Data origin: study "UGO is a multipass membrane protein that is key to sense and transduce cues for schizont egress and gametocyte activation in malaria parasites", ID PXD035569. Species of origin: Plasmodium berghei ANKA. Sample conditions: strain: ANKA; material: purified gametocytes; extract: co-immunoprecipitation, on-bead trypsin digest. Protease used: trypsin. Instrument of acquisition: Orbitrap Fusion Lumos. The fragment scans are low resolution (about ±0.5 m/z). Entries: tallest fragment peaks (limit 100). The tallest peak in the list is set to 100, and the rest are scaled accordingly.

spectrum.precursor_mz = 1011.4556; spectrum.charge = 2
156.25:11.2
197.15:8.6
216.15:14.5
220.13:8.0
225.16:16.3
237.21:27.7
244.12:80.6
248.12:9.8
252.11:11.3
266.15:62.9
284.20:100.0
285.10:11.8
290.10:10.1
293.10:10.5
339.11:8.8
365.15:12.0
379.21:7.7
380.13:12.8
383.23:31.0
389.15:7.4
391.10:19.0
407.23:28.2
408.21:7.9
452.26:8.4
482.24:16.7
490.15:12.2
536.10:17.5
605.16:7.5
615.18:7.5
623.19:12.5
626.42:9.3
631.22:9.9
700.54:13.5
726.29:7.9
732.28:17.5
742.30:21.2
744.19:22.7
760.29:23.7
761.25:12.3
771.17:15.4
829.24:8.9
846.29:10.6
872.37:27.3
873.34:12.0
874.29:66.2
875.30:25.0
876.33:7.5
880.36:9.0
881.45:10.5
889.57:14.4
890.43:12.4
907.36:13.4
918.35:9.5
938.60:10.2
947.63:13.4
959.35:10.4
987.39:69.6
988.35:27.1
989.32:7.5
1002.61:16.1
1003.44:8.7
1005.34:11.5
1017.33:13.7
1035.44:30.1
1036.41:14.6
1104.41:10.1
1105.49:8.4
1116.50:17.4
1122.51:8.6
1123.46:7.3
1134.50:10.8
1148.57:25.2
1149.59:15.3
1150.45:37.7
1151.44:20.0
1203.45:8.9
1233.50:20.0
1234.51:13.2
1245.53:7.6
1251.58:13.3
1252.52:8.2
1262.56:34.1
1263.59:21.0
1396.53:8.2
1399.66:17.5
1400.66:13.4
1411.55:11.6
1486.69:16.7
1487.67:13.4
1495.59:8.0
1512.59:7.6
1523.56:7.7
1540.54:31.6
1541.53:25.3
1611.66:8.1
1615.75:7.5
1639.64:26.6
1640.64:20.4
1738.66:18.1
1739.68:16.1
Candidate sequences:
  (cam)-ADYESHNLYTC(cam)EVVHK (75%)
  AD(cam)YESHNLYTC(cam)EVVHK (10%)
Positional isomers that this scan does not fully resolve.
Observed mass: 2020.897 Da
Fragment annotation (first sequence): 216.15 = a2, 244.12 = b2, 266.15 = y2-H2O, 284.20 = y2, 365.15 = y3-H2O, 379.21 = a3, 383.23 = y3, 389.15 = b3-H2O, 407.23 = b3, 408.21 = b3 isotope, 482.24 = y4, 536.10 = b4, 605.16 = b5-H2O, 623.19 = b5, 626.42 = b10++, 700.54 = y11++, 732.28 = a6, 742.30 = b6-H2O, 760.29 = b6, 761.25 = b6 isotope, 846.29 = a7, 872.37 = y7, 873.34 = y7 isotope, 874.29 = b7, 875.30 = b7 isotope, 938.60 = b15++ or y15-H2O++, 947.63 = y15++, 987.39 = b8, 988.35 = b8 isotope, 1002.61 = precursor-H2O++, 1035.44 = y8, 1036.41 = y8 isotope, 1122.51 = a9, 1148.57 = y9, 1149.59 = y9 isotope, 1150.45 = b9, 1151.44 = b9 isotope, 1233.50 = b10-H2O, 1245.53 = y10-NH3, 1251.58 = b10, 1252.52 = b10 isotope, 1262.56 = y10, 1263.59 = y10 isotope, 1399.66 = y11, 1400.66 = y11 isotope, 1411.55 = b11, 1486.69 = y12, 1487.67 = y12 isotope, 1512.59 = a12, 1523.56 = b12-NH3, 1540.54 = b12, 1541.53 = b12 isotope, 1611.66 = a13, 1615.75 = y13, 1639.64 = b13, 1640.64 = b13 isotope, 1738.66 = b14, 1739.68 = b14 isotope